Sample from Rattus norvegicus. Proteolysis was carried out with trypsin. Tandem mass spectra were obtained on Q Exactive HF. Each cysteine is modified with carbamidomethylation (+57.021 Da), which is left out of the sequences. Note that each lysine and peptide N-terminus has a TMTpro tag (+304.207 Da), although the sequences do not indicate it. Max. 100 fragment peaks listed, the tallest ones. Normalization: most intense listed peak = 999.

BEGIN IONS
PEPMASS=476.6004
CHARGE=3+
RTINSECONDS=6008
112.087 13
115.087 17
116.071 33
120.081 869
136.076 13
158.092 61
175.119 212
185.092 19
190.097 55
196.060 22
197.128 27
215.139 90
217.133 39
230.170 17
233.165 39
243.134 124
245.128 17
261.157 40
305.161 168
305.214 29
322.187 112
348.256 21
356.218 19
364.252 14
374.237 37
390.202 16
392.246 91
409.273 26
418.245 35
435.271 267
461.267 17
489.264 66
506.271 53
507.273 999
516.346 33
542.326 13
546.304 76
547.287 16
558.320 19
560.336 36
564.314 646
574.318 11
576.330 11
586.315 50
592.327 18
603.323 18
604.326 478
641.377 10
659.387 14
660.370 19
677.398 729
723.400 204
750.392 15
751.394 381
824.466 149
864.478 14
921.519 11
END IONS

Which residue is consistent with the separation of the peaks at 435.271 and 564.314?
The spacing of 129.043 matches glutamate (E), whose residue mass is 129.043.

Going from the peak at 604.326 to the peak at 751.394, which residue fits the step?
The residue matching the gap of 147.068 is phenylalanine (F), residue mass 147.068.

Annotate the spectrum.
175.119 (y1); 322.187 (y2); 435.271 (y3); 564.314 (y4); 677.398 (y5); 824.466 (y6); 921.519 (y7); 461.267 (y7++); 392.246 (b1); 507.273 (b2); 604.326 (b3); 751.394 (b4); 864.478 (b5); 158.092 (y1-NH3); 305.161 (y2-NH3); 418.245 (y3-NH3); 546.304 (y4-H2O); 547.287 (y4-NH3); 659.387 (y5-H2O); 660.370 (y5-NH3); 489.264 (b2-H2O); 586.315 (b3-H2O); 364.252 (a1); 576.330 (a3); 723.400 (a4); 215.139 (internal LE-CO); 217.133 (internal PF-CO); 243.134 (internal LE); 245.128 (internal PF); 356.218 (internal LEI); 390.202 (internal FLE); 112.087 (Imm-R-NH3); 120.081 (Imm-F); 305.214 (cleaved tag)

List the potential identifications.
SDPFLEIFR, probability 99%